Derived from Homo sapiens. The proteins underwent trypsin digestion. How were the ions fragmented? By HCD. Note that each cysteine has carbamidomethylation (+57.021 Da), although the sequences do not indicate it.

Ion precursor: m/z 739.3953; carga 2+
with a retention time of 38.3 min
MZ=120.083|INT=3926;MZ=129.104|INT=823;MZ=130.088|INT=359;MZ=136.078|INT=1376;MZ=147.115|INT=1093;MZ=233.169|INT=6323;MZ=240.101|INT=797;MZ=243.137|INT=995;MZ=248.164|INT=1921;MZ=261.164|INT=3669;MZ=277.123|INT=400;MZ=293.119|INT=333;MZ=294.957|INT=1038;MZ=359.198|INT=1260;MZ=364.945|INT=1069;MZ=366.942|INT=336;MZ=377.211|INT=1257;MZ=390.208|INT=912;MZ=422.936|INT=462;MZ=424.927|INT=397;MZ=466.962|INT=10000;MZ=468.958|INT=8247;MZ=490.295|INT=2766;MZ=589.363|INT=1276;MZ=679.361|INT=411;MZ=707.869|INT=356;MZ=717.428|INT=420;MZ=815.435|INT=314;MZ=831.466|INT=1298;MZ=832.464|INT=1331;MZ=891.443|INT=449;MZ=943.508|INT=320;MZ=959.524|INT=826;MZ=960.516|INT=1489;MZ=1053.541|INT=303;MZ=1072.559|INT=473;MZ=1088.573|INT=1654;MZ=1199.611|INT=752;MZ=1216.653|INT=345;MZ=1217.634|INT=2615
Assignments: y1 +K 147.115 | y2 +T 248.164 | y3 +E 377.211 | y4 +L 490.295 | y5 +V 589.363 | y6 +Q 717.428 | y7 +N 831.466 | y8 +Q 959.524 | b2 +FL 261.164 | b3 +E 390.208 | y1-H2O 129.104 | y1-NH3 130.088 | y3-H2O 359.198 | y10-NH3 1199.611 | a2 233.169 | LE internal 243.137 | imm. F 120.083 | y7 13C 832.464
Best hit: FLEQQNQVLETK picked at isotope +1
Match confidence: 90%
Competing matches: n/a
PTMs: none; Formula: C65H105N17O22; Theoretical neutral mass: 1475.7620 Da; Stretches of unproven order: F1-L2